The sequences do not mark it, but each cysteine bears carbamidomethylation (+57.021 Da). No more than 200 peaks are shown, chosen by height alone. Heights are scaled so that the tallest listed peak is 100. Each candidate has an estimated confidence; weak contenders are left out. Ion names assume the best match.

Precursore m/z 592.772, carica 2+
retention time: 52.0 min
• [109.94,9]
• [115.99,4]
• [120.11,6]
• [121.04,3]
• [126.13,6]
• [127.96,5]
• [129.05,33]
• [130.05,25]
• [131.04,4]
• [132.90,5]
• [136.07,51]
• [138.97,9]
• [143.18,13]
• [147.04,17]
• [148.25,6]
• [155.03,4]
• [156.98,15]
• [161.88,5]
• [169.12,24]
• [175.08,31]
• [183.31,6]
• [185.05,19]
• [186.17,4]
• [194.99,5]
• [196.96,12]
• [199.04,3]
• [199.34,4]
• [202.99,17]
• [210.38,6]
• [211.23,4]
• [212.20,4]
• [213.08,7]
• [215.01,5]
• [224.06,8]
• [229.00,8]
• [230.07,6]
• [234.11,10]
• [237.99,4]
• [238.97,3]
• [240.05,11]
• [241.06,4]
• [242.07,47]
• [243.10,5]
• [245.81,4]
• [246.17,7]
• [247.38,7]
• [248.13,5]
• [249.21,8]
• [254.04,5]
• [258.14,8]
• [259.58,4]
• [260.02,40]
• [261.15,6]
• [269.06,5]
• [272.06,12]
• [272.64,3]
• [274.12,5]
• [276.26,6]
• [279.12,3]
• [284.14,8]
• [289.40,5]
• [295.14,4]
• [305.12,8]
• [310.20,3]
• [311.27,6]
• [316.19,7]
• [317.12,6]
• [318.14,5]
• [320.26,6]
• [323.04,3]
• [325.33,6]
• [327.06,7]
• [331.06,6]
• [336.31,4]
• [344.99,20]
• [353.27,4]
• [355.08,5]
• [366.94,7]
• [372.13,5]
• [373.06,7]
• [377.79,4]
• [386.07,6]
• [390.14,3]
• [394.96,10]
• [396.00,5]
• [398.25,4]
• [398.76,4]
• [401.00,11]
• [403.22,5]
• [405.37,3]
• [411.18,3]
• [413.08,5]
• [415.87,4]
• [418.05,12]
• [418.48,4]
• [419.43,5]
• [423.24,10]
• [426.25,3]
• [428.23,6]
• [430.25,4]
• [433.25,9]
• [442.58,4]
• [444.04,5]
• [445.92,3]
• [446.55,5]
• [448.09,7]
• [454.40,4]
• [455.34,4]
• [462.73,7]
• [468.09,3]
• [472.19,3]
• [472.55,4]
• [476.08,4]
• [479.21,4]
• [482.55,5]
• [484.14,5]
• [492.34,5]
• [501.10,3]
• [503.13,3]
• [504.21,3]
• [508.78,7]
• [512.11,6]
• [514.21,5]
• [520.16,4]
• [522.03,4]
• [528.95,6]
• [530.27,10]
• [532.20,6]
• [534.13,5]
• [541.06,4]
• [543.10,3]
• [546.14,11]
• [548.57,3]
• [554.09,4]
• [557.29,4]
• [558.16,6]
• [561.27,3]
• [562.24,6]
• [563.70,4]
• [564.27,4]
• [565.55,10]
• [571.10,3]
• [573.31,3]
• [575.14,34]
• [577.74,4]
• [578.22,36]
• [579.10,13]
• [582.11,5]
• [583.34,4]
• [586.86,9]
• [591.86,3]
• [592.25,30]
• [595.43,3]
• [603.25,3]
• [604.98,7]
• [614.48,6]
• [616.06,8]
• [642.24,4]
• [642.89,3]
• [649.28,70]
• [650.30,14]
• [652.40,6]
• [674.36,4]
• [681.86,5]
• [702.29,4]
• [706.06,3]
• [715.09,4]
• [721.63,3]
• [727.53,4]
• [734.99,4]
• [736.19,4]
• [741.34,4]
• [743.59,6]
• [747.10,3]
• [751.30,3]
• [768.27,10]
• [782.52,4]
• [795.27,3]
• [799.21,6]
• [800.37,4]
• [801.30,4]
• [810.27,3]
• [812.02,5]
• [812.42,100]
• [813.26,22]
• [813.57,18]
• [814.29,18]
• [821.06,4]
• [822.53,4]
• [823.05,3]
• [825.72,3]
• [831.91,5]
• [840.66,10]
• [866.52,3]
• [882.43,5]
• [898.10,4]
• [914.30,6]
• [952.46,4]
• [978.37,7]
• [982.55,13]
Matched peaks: 812.42: y7, 649.28: y6, 136.07: Imm-Y, 242.07: b3-H2O, 260.02: b3, 578.22: y5, 175.08: y1 or a2, 813.26: y7 iso1, 185.05: b2-H2O, 202.99: b2, 156.98: y1-H2O, 650.30: y6 iso1, 579.10: y5 iso1, 982.55: y9, 246.17: y2, 355.08: b4-H2O
Rank 1: DSGLYACTAAR (99%)
Protein match: Fibroblast growth factor receptor 2 (Fgfr2, P21803); Position in protein: 101-111; Species: Mus musculus; Residues the ladder does not order: D1-S2, C7-A9, A10-R11

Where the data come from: The sample material stems from Mus musculus. Proteins were digested with trypsin. MS2 resolution: low (0.5 m/z tolerance).